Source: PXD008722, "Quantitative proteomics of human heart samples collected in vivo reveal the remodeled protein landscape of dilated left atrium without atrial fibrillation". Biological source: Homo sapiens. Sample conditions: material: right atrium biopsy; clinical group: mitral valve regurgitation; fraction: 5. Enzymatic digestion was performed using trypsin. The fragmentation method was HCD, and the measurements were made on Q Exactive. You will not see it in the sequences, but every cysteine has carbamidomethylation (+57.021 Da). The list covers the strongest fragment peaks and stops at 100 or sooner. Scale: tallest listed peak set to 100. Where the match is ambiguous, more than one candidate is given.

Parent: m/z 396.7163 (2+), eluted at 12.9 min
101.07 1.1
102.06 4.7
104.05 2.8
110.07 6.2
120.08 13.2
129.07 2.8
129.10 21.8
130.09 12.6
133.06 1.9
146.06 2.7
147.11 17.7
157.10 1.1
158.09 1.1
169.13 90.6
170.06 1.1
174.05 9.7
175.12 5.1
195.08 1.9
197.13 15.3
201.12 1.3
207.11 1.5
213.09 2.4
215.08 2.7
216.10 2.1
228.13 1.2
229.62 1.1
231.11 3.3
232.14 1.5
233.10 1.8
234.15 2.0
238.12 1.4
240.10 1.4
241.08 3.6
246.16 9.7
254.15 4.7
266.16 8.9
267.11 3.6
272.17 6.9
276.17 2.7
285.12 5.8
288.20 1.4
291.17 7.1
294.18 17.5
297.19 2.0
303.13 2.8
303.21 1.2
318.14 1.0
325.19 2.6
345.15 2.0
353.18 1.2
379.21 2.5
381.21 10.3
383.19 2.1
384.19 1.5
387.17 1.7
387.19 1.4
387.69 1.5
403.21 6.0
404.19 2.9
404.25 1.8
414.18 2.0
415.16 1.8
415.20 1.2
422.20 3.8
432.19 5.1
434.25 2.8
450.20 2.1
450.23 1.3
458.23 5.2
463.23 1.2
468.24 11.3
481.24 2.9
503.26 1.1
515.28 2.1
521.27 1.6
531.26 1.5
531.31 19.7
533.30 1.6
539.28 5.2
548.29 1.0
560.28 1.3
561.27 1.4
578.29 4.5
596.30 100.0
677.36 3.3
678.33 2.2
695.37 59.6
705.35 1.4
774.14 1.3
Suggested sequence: PVGASSFK [toss-up]; else VPGASSFK [long shot]
Measured neutral mass: 791.418 Da
Matched peaks, assuming the first:
internal GA-28 101.07
F immonium 120.08
internal GA 129.07
y1-18 129.10
y1-17 130.09
y1 147.11
internal VG 157.10
a2 169.13
b2 197.13
internal GAS 216.10
internal VGA 228.13
b3 254.15
y2-18 276.17
y2 294.18
a4 297.19
internal GASS 303.13
b4 325.19
y3 381.21
y4-18 450.23
y4 468.24
b6-18 481.24
y5-18 521.27
y5 539.28
y6-18 578.29
y6 596.30
y7-18 677.36
y7 695.37